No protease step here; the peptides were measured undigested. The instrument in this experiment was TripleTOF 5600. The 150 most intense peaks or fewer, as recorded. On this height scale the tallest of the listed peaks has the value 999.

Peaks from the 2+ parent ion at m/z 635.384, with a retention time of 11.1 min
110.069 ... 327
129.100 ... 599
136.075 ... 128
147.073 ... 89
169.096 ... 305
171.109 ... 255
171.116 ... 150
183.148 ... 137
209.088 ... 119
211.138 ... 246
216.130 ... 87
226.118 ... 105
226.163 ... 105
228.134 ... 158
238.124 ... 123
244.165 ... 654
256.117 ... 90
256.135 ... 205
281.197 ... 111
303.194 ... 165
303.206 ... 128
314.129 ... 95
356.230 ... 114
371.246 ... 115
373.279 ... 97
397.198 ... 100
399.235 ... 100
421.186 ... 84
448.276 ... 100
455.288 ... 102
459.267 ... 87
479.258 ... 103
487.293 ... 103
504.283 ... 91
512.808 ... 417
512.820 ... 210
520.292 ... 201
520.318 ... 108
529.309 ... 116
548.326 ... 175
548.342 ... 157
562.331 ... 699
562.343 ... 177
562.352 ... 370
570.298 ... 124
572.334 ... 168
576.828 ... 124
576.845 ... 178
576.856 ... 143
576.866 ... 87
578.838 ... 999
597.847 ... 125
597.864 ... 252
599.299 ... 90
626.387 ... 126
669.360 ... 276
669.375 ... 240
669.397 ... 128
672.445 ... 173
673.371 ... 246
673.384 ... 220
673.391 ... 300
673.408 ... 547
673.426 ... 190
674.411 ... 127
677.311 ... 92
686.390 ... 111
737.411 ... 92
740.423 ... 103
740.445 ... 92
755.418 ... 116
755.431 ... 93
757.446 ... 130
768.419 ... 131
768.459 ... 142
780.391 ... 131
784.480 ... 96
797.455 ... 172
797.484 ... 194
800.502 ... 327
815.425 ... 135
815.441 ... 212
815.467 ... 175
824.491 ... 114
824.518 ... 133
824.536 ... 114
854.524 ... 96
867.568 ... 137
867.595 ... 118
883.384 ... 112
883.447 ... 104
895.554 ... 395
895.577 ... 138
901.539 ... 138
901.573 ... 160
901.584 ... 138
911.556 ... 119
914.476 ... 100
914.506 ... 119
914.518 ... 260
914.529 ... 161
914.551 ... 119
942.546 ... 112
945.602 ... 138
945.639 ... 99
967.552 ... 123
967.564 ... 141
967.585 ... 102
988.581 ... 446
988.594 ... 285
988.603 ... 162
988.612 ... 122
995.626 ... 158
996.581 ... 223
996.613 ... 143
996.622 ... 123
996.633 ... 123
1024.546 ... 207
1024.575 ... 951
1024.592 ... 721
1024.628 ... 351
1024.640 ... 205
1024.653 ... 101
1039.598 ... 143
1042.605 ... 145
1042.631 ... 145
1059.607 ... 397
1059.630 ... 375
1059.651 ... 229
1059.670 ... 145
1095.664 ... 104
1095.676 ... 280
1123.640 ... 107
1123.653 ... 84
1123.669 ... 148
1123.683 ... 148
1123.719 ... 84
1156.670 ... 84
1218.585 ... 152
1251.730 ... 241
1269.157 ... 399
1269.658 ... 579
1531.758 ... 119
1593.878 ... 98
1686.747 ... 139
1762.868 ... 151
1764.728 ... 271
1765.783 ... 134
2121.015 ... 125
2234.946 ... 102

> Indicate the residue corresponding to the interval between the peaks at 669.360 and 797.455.
A residue mass of 128.095, that of lysine (K), matches the observed gap of 128.095.

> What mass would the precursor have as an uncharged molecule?
(m/z − 1.00728) × 2 = 1268.753 Da.

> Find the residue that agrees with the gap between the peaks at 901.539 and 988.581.
gap=87.042; residue=serine (S); residue mass=87.032

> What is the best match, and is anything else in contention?
IPASTGAAKAVGKV, 99%

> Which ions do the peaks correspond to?
y13(2+) (578.838), b12 (1024.575), y11 (988.581), b12(2+) (512.808), y12 (1059.607), y9 (800.502), b8 (669.360), b2 (211.138), a12 (996.581), int(PAS) (256.135), b13(2+) (576.845), y7 (672.445), b9 (797.455), int(AVG) (228.134), y12-NH3 (1042.605), y10 (901.539), a2 (183.148), y3 (303.206), parent-H2O(2+) (626.387), b11 (967.552), int(PAS-H2O) (238.124), int(KAVG) (356.230), b9(2+) (399.235), b12-NH3(2+) (504.283), y13 (1156.670)

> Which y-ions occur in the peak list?
y3, y7, y9, y10, y11, y12 and y13.

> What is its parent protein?
Glyceraldehyde-3-phosphate dehydrogenase (GAPDH, P04406), residues 207 to 220.

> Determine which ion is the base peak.
m/z 578.838 is due to y13(2+), that is, the last 13 residues (PASTGAAKAVGKV), charge 2+.